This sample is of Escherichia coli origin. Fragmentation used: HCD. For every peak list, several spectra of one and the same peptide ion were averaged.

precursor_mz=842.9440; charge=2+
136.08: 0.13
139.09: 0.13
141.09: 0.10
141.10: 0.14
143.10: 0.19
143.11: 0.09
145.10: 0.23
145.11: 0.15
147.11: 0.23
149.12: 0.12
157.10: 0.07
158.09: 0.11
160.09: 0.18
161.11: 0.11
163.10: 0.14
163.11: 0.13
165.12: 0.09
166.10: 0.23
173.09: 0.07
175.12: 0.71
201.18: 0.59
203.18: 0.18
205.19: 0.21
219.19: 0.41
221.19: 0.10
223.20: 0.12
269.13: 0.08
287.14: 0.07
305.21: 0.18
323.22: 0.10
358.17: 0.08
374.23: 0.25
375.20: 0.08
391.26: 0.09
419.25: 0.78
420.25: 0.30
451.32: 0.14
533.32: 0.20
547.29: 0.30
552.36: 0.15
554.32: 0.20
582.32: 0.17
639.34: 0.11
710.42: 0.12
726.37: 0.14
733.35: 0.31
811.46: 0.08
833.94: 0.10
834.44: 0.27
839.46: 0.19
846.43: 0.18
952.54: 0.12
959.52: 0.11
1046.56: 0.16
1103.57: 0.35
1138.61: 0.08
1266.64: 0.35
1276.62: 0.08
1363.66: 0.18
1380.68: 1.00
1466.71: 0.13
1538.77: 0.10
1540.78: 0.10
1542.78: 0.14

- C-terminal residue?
  Arginine, symbol R.

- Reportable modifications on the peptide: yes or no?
  Yes. Modification(s): an iTRAQ 8-plex tag on the N-terminus.

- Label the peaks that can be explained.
  175.12  y1 +R
375.20  y3 +AE
547.29  y5 +AT
733.35  y7 +GE
846.43  y8 +I
959.52  y9 +L
1046.56  y10 +S
1103.57  y11 +G
1266.64  y12 +Y
419.25  b1 +(itraq8)-N
582.32  b2 +Y
639.34  b3 +G
726.37  b4 +S
839.46  b5 +L
952.54  b6 +I
1138.61  b8 +GE
158.09  y1-NH3
287.14  y2-NH3
358.17  y3-NH3
391.26  a1
554.32  a2
811.46  a5
833.94  prec-H2O^2
834.44  prec-NH3^2
145.10  int. AT-CO
173.09  int. AT
136.08  imm. Y
305.21  whole tag

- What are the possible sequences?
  {"(itraq8)-NYGSLIGEATAER": 0.99}